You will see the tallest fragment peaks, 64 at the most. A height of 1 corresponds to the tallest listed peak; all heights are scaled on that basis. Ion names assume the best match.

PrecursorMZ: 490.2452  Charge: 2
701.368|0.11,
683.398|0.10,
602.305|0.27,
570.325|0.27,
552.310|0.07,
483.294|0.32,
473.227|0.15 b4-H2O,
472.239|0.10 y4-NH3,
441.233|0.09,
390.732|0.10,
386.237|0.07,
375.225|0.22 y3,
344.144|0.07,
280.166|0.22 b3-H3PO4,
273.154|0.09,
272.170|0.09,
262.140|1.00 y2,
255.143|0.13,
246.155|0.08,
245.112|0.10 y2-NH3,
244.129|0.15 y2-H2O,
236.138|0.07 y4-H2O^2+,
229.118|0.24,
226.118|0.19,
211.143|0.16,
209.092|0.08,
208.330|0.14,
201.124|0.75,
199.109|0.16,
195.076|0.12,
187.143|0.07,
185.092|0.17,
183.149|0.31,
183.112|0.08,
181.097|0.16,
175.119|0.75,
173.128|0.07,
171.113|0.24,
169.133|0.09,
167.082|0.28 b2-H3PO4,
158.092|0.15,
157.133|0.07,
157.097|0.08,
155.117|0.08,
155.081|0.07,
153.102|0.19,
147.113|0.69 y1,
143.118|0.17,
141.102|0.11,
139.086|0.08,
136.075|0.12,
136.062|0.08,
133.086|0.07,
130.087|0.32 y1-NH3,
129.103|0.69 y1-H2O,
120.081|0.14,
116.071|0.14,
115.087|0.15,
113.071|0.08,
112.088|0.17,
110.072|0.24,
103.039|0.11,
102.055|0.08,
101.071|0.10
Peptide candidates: {"S[Phospho]PILNIDK": "confident, 99%"}
PTMs: phosphorylation on S1
Theoretical neutral mass: 978.4787 Da
Matched intensity: 33%
Precursor neutral mass: 978.476 Da

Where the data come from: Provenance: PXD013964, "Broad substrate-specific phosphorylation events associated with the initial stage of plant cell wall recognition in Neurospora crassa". Biological source: Neurospora crassa. Sample details: strain: FGSC 2489; genotype: wild type; medium: Vogel's salts, pre-grown on 2% sucrose; treatment: D-glucose; dose: 2 mM; time: 2 minute; extract: IMAC phosphopeptide enrichment. The mass spectrometer was Q Exactive.